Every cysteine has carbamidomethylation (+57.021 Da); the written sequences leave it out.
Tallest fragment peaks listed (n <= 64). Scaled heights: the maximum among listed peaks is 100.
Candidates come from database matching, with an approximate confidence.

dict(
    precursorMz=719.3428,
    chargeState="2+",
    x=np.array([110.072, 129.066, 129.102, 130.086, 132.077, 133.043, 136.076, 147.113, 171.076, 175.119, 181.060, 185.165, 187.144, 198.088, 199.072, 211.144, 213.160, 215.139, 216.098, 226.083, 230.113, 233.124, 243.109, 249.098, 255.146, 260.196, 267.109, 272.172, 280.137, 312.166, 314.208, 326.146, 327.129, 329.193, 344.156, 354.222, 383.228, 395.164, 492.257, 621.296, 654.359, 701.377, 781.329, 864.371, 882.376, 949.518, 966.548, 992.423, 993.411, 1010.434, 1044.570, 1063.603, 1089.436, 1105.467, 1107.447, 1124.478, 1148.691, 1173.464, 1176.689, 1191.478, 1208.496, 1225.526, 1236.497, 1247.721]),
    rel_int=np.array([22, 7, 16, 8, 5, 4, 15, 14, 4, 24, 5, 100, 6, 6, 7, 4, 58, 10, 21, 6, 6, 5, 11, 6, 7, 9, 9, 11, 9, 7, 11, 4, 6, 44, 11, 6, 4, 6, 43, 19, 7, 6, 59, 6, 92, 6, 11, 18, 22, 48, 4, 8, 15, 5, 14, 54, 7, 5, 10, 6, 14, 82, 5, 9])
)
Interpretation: VLTNQTCEYGPR (near certain)
PTMs: only the fixed ones; Chemical formula: C60H96N18O21S; Error: -0.5 ppm; Precursor neutral mass: 1436.671 Da; Order not fixed by the main ion series: V1-L2
Peaks accounted for: a2 (185.17); y7 (882.38); y10 (1225.53); y6 (781.33); b2 (213.16); y9 (1124.48); y8 (1010.43); y3 (329.19); y4 (492.26); y1 (175.12); y8-NH3 (993.41); internal TN (216.10); y5 (621.30); y8-H2O (992.42); immonium Y (136.08); y9-NH3 (1107.45); y10-NH3 (1208.50); y2 (272.17); internal NQ (243.11); b3 (314.21); internal TNQ (344.16); internal LT (215.14); y3-NH3 (312.17); y2-NH3 (255.15); internal QT (230.11); y7-H2O (864.37); internal TN-H2O (198.09); internal LT-CO (187.14); immonium C(cam) (133.04); internal TNQ-H2O (326.15)

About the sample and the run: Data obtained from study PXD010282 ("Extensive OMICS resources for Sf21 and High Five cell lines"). Organisms in this study: Spodoptera frugiperda and Trichoplusia ni. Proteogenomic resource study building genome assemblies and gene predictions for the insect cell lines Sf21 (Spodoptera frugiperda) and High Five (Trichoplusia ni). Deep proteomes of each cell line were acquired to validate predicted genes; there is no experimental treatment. Conditions of this sample: strain: Sf21; material: cells; extract: tryptic peptides, high pH reversed-phase prefractionated; method: MaxQuant Andromeda peak list, HCD FTMS. Digest: trypsin. Peaks come from MaxQuant's processed lists, in which most multiply charged fragments are given as 1+.